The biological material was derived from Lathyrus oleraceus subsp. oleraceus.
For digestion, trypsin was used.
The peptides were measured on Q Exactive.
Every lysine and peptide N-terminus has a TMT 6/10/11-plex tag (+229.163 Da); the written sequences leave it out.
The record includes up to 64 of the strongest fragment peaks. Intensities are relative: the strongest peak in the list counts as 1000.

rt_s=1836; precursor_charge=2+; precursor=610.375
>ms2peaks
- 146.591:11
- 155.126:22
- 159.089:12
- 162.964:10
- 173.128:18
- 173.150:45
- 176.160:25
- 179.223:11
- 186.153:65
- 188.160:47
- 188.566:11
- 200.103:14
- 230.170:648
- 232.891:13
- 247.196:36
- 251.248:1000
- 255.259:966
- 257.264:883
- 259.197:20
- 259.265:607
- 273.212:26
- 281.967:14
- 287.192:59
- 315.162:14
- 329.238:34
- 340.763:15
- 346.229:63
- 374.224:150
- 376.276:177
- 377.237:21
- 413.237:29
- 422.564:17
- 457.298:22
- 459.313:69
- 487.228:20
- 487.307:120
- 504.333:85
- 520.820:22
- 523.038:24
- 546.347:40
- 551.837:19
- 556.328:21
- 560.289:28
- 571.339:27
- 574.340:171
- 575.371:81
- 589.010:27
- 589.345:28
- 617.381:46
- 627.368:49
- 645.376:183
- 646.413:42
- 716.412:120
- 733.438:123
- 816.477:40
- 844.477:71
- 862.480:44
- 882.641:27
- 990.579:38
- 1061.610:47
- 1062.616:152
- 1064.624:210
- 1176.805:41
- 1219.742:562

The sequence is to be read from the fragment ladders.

The precursor ion at m/z 610.375 carries charge 2+, so its neutral mass is 1218.735 Da.

y ladder from the C-terminus, baseline water + proton = 19.018:
y1 376.276: +357.258 = K(+229.16)
y2 504.333: +128.057 = Q
y3 575.371: +71.038 = A
y4 646.413: +71.042 = A
y5 733.438: +87.025 = S
Remainder from the last y ion to MH+: 486.30 = a gap that fits R + T, after taking off the terminal +229.16 (order open)

b ladder, read from the N-terminal end, beginning with a proton (1.007):
b1 287.192: +286.185 = G with the terminal +229.16
b2 374.224: +87.032 = S
b3 487.307: +113.083 = L/I
b4 574.340: +87.033 = S
b5 645.376: +71.036 = A
b6 716.412: +71.036 = A
b7 844.477: +128.065 = Q
Between the last b ion and the whole peptide (MH+ - H2O): 357.26 = K(+229.16)

The match is the peptide GSLSAAQK. Its calculated mass is 1218.734 Da. Caveat: nothing in these steps tells L from I.

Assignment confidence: near certain
Identified fragments: 230.170 (tag ion), 259.197 (a(1)), 287.192 (b(1)), 346.229 (a(2)), 374.224 (b(2)), 376.276 (y(1)), 459.313 (a(3)), 487.307 (b(3)), 504.333 (y(2)), 546.347 (a(4)), 556.328 (b(4)-H2O), 574.340 (b(4)), 575.371 (y(3)), 617.381 (a(5)), 627.368 (b(5)-H2O), 645.376 (b(5)), 646.413 (y(4)), 716.412 (b(6)), 733.438 (y(5)), 816.477 (a(7)), 844.477 (b(7)), 1219.742 (precursor)